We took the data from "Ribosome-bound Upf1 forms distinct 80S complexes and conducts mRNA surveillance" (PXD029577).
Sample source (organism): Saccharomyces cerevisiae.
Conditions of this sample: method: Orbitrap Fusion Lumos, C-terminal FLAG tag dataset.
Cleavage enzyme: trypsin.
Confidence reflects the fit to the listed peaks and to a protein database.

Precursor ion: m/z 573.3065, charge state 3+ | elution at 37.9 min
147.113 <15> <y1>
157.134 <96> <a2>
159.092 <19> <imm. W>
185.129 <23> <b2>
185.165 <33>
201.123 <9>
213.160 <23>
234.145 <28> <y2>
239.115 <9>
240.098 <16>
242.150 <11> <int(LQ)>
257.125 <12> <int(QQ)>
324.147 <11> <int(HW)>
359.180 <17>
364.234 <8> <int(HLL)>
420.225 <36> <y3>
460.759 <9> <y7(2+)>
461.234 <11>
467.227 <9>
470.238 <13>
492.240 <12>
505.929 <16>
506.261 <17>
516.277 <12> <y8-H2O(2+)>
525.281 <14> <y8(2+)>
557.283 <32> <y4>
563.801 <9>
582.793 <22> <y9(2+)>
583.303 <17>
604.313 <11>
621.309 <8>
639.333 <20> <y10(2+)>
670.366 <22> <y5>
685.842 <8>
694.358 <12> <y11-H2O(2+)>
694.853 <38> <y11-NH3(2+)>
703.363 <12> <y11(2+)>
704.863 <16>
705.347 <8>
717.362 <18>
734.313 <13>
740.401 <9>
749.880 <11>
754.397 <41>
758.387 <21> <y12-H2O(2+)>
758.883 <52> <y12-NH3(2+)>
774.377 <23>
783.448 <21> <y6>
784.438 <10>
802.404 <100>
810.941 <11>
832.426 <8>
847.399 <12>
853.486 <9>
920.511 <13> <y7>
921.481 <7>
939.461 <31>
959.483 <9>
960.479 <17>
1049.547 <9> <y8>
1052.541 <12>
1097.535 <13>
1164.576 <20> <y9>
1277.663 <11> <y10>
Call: ALQQIDEHLLHWSK
Assignment confidence: almost certain
Not ruled out: none in contention
Formula: C78H120N22O22
Calculated mass: 1716.8948 Da
Mass error: +1.7 ppm
Intensity explained: 49%
Backbone bonds with an ion: 12 of 13
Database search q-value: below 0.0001
Source protein: Protein MAK16 (MAK16, P10962)
Organism: Saccharomyces cerevisiae
Order not shown by the fragments: A1-L2